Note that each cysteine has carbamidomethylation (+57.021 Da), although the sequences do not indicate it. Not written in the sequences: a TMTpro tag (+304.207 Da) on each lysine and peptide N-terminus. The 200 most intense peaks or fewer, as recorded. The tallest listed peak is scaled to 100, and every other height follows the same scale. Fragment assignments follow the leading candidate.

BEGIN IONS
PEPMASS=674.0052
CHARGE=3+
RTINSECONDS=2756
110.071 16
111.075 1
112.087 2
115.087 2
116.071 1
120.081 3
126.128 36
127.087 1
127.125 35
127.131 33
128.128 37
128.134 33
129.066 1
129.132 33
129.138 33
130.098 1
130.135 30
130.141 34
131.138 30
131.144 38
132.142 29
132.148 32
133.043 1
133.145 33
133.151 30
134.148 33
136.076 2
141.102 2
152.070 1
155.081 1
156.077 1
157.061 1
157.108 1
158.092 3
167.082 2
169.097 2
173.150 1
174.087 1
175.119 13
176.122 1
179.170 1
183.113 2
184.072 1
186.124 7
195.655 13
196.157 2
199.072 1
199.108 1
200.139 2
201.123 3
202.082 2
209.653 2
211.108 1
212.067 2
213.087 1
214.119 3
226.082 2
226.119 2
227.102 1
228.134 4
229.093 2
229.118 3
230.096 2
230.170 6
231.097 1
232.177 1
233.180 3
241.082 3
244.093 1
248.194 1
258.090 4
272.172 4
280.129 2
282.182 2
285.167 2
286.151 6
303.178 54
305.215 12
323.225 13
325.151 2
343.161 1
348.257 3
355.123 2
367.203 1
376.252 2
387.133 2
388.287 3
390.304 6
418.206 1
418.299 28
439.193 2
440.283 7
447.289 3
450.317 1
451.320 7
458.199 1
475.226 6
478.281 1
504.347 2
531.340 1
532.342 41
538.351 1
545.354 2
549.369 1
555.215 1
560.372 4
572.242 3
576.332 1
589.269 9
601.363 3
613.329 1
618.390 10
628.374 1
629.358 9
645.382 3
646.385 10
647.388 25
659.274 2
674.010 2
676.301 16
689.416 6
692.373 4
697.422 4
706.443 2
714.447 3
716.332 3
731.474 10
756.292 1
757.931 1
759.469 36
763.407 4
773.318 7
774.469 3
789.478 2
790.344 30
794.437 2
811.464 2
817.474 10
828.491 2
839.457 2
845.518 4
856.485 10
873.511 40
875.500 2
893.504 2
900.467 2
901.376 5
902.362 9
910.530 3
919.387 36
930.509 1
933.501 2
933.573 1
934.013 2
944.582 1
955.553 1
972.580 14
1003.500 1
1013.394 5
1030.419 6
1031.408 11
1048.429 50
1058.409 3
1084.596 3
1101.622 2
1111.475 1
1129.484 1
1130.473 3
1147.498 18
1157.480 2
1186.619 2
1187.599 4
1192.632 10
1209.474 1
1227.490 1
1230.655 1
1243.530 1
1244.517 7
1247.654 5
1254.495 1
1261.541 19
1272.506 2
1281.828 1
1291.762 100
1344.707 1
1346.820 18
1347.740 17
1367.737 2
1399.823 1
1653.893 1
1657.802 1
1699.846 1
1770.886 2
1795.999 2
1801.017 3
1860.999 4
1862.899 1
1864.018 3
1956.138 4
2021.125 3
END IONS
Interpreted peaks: 303.178 (y2); 1048.429 (y9); 532.342 (b2); 873.511 (b5); 131.144 (reporter); 128.128 (reporter); 759.469 (b4); 126.128 (reporter); 919.387 (y8); 127.125 (reporter); 130.141 (reporter); 129.132 (reporter); 129.138 (reporter); 127.131 (reporter); 128.134 (reporter); 133.145 (reporter); 134.148 (reporter); 132.148 (reporter); 133.151 (reporter); 790.344 (y7); 130.135 (reporter); 131.138 (reporter); 132.142 (reporter); 418.299 (b1); 1261.541 (y11); 1147.498 (y10); 676.301 (y6); 972.580 (b6); 175.119 (y1); 305.215 (intact tag); 1031.408 (y9-NH3); 856.485 (b5-NH3); 646.385 (b3); 731.474 (a4); 618.390 (a3); 902.362 (y8-NH3); 589.269 (y5); 629.358 (b3-NH3); 186.124 (NV-CO internal); 773.318 (y7-NH3); 1244.517 (y11-NH3); 1030.419 (y9-H2O); 390.304 (a1); 475.226 (y4); 286.151 (y2-NH3); 901.376 (y8-H2O); 228.134 (NL internal); 845.518 (a5); 229.118 (VE internal); 201.123 (VE-CO internal); 1130.473 (y10-NH3); 1084.596 (b7-NH3); 572.242 (y5-NH3); 158.092 (y1-NH3); 214.119 (NV internal); 229.093 (NN internal); 659.274 (y6-NH3); 1101.622 (b7); 200.139 (NL-CO internal); 202.082 (NS internal); 674.010 (prec+++); 325.151 (NVE-H2O internal); 285.167 (y2-H2O); 226.082 (EN-H2O internal); 504.347 (a2); 112.087 (Imm-R-NH3); 418.206 (y3); 244.093 (EN internal); 628.374 (b3-H2O); 343.161 (NVE internal); 176.122 (y1 13C); 157.108 (y1-H2O); 955.553 (b6-NH3); 458.199 (y4-NH3); 211.108 (VE-H2O internal); 1230.655 (b8); 944.582 (a6); 1344.707 (b9); 1243.530 (y11-H2O); 1129.484 (y10-H2O); 174.087 (NS-CO internal); 184.072 (NS-H2O internal)
Best hit: INNLNVEENSNGDQR [0.99]
Modified residues: only the fixed ones
Chemical formula: C75[13C]7H135N25[15N]2O32
Calculated mass: 2018.9942 Da
Precursor mass error: -0.2 ppm
Bonds covered: 14 of 14
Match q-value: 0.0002
Source protein: Melanoma-associated antigen D1 (Maged1, Q9ES73)
Location: 249-263
Stretches of unproven order: none

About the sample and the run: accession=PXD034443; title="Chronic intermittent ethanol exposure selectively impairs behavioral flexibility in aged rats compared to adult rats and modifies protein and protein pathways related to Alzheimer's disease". The sample was prepared from Rattus norvegicus. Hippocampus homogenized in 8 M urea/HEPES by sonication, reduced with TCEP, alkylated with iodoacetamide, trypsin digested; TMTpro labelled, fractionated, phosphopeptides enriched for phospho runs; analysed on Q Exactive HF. Sample conditions: material: hippocampus; time: young adult (8 weeks old at start); tmt mix: ethanol gavage and water gavage rats; fraction: 16. Proteins were digested with trypsin. Tandem mass spectra were obtained on Q Exactive HF.